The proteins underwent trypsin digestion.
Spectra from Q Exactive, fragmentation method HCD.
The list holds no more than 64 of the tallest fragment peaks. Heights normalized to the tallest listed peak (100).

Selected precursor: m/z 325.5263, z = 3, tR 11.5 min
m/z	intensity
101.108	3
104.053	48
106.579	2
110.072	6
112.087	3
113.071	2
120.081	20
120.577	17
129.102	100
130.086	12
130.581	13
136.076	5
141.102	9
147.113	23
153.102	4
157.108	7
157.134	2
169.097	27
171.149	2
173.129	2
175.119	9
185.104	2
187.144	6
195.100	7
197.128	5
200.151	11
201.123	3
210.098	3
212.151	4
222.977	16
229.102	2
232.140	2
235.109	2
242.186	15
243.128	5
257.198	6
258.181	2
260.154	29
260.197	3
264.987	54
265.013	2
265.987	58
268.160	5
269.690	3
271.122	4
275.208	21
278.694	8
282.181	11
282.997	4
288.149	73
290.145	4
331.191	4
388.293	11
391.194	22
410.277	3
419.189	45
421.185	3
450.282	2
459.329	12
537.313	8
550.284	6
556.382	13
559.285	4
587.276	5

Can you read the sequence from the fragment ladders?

The neutral mass of the precursor (m/z 325.5263, 3+) is 973.557 Da.

The y ions, taken from the C-terminus, build up from water plus a proton (19.018):
y1 147.113: +128.095 = K
y2 275.208: +128.095 = K
y3 388.293: +113.085 = L/I
y4 459.329: +71.036 = A
y5 556.382: +97.053 = P
What remains between the final y ion and the whole peptide (MH+)? 418.18 = an unassigned stretch

b ions: N-terminus first, starting mass one proton (1.007):
b2 288.149: +287.142 = a gap (could be M + R, or T + W, in either order)
b3 419.189: +131.040 = M
b5 587.276: +168.087 = a gap (could be A + P, in either order)
Mass difference, last b ion to MH+ minus H2O: 369.28 = an unassigned stretch

Partial sequence: <gap 287.142>MPALKK. I and L are not distinguished.

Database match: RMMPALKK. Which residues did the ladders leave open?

- RM: calculated 287.142, observed 287.142
Calculated mass 973.557 Da; observed 973.557 Da.

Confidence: near certain, 99%
Fragment ions: 101.108 is K immonium, 104.053 is M immonium, 112.087 is R-NH3 immonium, 129.102 is y1-H2O, 130.086 is y1-NH3, 141.102 is internal PA-CO, 147.113 is y1, 169.097 is internal PA, 210.098 is b3(2+), 229.102 is internal MP, 242.186 is internal LK, 257.198 is y2-H2O, 258.181 is y2-NH3, 260.154 is a2, 271.122 is b2-NH3, 275.208 is y2, 278.694 is y5(2+), 282.181 is internal PAL, 288.149 is b2, 388.293 is y3, 391.194 is a3, 410.277 is internal PALK, 419.189 is b3, 459.329 is y4, 556.382 is y5, 559.285 is a5, 587.276 is b5